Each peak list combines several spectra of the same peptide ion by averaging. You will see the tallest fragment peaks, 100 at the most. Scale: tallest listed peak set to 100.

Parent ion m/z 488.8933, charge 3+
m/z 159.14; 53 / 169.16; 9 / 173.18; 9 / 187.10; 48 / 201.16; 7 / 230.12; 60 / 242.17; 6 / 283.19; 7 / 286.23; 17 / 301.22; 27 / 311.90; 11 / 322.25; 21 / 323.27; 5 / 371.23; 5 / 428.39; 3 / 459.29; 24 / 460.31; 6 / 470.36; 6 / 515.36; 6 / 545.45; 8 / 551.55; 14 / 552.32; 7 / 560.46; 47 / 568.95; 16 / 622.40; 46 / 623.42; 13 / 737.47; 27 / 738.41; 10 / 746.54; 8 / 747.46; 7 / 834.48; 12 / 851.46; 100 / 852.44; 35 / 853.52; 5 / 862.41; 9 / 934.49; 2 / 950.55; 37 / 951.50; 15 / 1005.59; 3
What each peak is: 322.25 = y2+ +FR; 459.29 = y3+ +H; 622.40 = y4+ +Y; 737.47 = y5+ +D; 851.46 = y6+ +N; 950.55 = y7+ +V; 568.95 = y8++ +W; 230.12 = b3+ +GGD; 515.36 = b5+ +VW; 834.48 = y6-NH3+; 301.22 = a4+; 311.90 = y4++ or y7-H2O+++; 159.14 = immonium W; 460.31 = y3+ isotope; 623.42 = y4+ isotope; 738.41 = y5+ isotope; 852.44 = y6+ isotope; 951.50 = y7+ isotope
Proposed peptides:
- GGDVWVNDYHFR [very strong, 99%]
Mods: none
Chemical formula: C67H89N19O19
Monoisotopic mass: 1463.6582 Da
Share of listed intensity explained: 69%
Cleavages seen: 8 of 11

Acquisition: The specimen is from Zea mays. The method of fragmentation was HCD. Fragment masses are of low resolution, good to about 0.5 m/z.